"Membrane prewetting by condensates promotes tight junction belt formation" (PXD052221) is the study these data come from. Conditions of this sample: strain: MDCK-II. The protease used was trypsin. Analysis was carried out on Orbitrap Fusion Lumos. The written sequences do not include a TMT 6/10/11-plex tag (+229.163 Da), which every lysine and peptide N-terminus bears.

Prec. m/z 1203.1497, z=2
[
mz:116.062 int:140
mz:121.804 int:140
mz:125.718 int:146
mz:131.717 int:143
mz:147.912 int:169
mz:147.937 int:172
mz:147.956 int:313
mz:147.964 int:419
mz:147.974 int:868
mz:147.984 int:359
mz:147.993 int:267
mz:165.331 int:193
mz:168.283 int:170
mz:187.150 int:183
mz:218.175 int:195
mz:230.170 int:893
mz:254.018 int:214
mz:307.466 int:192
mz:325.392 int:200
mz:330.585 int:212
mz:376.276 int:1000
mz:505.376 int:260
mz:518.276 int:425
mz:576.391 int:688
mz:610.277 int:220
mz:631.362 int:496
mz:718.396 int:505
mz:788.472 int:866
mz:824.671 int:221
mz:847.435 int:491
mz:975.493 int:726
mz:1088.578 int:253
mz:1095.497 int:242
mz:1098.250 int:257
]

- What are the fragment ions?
  376.276 y1 +K, 576.391 y3 +TV, 788.472 y5 +PD, 518.276 b3 +SNS, 631.362 b4 +L, 718.396 b5 +S, 847.435 b6 +E, 975.493 b7 +Q, 1088.578 b8 +L, 230.170 tag ion

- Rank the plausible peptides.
  SNSLSEQLTVNTNPDTVK (99%)

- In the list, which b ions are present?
  b3, b4, b5, b6, b7 and b8.

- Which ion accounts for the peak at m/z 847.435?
  The peak at m/z 847.435 is the ion b6, which here means the first 6 residues (SNSLSE), charge 1+.

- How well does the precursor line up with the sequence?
  The computed m/z is 1203.1498; the error is therefore -0.1 ppm.